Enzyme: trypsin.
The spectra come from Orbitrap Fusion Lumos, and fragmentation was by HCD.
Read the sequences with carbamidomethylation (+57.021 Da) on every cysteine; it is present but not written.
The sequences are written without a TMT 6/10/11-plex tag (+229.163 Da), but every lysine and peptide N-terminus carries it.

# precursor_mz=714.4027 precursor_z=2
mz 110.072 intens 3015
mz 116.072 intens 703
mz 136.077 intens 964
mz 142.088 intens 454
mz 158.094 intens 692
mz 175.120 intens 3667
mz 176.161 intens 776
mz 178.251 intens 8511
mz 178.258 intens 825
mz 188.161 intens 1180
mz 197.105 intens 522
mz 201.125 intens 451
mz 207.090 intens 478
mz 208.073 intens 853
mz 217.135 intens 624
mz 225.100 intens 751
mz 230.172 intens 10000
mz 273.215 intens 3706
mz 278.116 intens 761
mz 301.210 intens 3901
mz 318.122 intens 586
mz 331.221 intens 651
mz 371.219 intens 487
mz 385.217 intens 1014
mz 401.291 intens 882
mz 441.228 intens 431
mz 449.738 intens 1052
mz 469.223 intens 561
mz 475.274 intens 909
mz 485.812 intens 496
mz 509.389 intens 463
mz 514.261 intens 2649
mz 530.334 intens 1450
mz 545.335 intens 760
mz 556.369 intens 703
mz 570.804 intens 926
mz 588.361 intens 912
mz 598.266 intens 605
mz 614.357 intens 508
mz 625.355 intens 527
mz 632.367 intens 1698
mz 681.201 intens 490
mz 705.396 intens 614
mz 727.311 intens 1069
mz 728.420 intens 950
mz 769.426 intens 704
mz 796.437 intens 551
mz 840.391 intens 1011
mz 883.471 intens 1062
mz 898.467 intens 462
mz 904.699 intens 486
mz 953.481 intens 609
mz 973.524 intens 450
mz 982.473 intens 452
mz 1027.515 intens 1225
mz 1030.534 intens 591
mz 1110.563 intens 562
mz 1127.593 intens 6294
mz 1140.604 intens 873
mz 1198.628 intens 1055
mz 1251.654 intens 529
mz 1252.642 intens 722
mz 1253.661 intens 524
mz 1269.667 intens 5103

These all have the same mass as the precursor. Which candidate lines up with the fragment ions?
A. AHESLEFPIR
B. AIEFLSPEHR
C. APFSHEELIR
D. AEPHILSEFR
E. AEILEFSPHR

APFSHEELIR, choice C.

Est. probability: 99%
Peak labels: 175.120 y1 | 401.291 y3 | 530.334 y4 | 796.437 y6 | 883.471 y7 | 1030.534 y8 | 1127.593 y9 | 301.210 b1 | 545.335 b3 | 632.367 b4 | 769.426 b5 | 385.217 b5²⁺ | 898.467 b6 | 449.738 b6²⁺ | 1027.515 b7 | 514.261 b7²⁺ | 1140.604 b8 | 570.804 b8²⁺ | 158.094 y1-NH3 | 1110.563 y9-NH3 | 614.357 b4-H2O | 273.215 a1 | 705.396 precursor-H2O²⁺ | 197.105 internal SH-CO | 207.090 internal SH-H2O | 225.100 internal SH | 469.223 internal PFSH | 598.266 internal PFSHE | 727.311 internal PFSHEE | 110.072 imm. H | 230.172 tag ion